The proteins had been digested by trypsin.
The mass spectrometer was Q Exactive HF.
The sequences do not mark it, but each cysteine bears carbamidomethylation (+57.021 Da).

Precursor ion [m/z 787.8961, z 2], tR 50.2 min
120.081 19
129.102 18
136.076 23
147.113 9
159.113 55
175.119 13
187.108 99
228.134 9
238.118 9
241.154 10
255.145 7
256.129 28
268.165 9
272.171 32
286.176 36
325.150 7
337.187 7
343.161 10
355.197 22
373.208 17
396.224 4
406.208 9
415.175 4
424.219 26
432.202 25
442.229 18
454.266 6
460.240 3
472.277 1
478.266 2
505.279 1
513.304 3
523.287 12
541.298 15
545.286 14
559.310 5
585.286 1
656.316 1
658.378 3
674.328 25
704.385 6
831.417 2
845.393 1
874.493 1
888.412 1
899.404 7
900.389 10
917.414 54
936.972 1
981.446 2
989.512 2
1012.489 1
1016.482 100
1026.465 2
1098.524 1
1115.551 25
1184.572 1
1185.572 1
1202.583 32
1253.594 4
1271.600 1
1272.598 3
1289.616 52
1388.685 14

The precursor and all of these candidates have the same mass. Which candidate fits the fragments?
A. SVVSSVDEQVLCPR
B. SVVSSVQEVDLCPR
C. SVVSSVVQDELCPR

C, i.e. SVVSSVVQDELCPR.

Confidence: 99%
Explained peaks:
| m/z | ion |
|---|---|
| 1016.482 | y8 |
| 187.108 | b2 |
| 159.113 | a2 |
| 917.414 | y7 |
| 1289.616 | y11 |
| 286.176 | b3 |
| 272.171 | y2 |
| 1202.583 | y10 |
| 1115.551 | y9 |
| 674.328 | y5 |
| 432.202 | y3 |
| 355.197 | b4-H2O |
| 442.229 | b5-H2O |
| 373.208 | b4 |
| 541.298 | b6-H2O |
| 545.286 | y4 |
| 1388.685 | y12 |
| 175.119 | y1 |
| 343.161 | VQD internal |
| 900.389 | y7-NH3 |
| 228.134 | VQ internal |
| 268.165 | b3-H2O |
| 899.404 | y7-H2O |
| 255.145 | y2-NH3 |
| 559.310 | b6 |
| 415.175 | y3-NH3 |
| 460.240 | b5 |
| 1272.598 | y11-NH3 |
| 658.378 | b7 |
| 656.316 | y5-H2O |
| 1185.572 | y10-H2O+i |
| 1271.600 | y11-H2O |
| 1184.572 | y10-H2O |
| 1098.524 | y9-NH3 |
| 1012.489 | b10-H2O |